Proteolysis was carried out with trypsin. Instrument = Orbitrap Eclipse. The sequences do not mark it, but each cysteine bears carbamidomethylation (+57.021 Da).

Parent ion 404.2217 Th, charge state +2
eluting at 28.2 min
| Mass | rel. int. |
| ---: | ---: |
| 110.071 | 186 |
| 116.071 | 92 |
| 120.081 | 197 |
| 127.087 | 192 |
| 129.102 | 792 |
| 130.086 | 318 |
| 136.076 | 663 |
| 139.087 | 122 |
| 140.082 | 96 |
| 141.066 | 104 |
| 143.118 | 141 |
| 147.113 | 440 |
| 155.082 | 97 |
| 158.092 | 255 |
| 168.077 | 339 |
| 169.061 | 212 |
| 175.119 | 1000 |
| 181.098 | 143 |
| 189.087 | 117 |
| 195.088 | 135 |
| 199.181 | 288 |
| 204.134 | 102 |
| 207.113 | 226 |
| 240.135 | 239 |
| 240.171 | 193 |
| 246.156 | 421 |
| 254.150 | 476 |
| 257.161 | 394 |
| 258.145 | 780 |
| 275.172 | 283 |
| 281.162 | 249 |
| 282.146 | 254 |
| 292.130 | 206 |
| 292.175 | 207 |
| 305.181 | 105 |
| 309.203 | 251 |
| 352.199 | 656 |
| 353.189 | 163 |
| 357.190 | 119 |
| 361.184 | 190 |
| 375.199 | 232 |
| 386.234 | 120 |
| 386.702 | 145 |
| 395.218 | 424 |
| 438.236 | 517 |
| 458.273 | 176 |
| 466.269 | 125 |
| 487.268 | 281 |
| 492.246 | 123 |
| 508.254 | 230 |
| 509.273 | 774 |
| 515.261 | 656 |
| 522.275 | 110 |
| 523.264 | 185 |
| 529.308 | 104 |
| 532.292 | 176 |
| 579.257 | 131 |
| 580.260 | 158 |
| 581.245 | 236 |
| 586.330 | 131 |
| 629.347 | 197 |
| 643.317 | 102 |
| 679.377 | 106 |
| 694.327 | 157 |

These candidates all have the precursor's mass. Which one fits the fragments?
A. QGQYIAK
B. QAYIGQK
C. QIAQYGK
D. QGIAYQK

D fits best. Matches among the b and y ions: 2 for A, 3 for B, 3 for C and 5 for D.

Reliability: 99%
What each peak is: 129.102 y1-H2O; 258.145 y2-NH3; 509.273 y4; 136.076 imm Y; 515.261 b5-H2O; 352.199 b4-H2O; 438.236 y3; 147.113 y1; 395.218 prec-H2O²⁺; 257.161 y2-H2O; 168.077 b2-H2O; 130.086 y1-NH3; 275.172 y2; 158.092 a2; 282.146 b3-NH3; 281.162 b3-H2O; 169.061 b2-NH3; 292.130 internal-YQ; 492.246 y4-NH3; 679.377 y6; 643.317 b6-H2O